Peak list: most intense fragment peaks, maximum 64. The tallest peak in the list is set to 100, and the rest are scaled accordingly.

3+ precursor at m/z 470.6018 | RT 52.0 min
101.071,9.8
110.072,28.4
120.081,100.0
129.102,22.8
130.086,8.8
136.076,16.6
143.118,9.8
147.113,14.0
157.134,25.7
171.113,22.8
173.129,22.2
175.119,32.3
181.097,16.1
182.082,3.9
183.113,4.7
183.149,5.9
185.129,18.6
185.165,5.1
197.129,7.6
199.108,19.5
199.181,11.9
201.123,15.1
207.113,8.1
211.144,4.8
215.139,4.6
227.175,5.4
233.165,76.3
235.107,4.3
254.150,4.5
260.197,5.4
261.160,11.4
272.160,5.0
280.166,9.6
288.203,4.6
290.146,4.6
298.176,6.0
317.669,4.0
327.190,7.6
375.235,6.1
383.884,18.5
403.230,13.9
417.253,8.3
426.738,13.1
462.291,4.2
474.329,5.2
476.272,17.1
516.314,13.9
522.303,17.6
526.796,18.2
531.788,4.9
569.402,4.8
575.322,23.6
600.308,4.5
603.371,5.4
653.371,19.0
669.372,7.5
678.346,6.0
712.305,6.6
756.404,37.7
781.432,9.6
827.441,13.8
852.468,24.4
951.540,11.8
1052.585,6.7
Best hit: FIPTVAQHLLDR
Match probability: 99%
PTMs: none
Calculated monoisotopic mass: 1408.7827 Da
Error: +0.6 ppm
Species: Mus musculus
Order not fixed by the main ion series: F1-I2
Fragment annotation:
101.071: immonium Q
110.072: immonium H
120.081: immonium F
143.118: internal VA-CO
171.113: internal VA
173.129: internal TV-CO
175.119: y1
181.097: internal PT-H2O
183.113: internal TV-H2O
183.149: internal IP-CO
199.108: internal PT
199.181: internal LL-CO
201.123: internal TV
211.144: internal IP
227.175: internal LL
233.165: a2
254.150: internal TVA-H2O
261.160: b2
272.160: internal TVA
280.166: internal PTV-H2O
290.146: y2
298.176: internal PTV
327.190: y5++
383.884: y10+++
403.230: y3
426.738: y7++
476.272: y8++
516.314: y4
526.796: y9++
575.322: y10++
653.371: y5
781.432: y6
852.468: y7
951.540: y8
1052.585: y9

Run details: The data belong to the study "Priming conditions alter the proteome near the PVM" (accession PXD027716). Organism: Mus musculus. Sample conditions: strain: T. gondii ME49 expressing GFP and luciferase; material: bone marrow-derived dendritic cells; treatment: Toxoplasma gondii infection; time: 2 h post-infection. The digestion used trypsin. MS2 spectra: HCD, acquired on Q Exactive HF.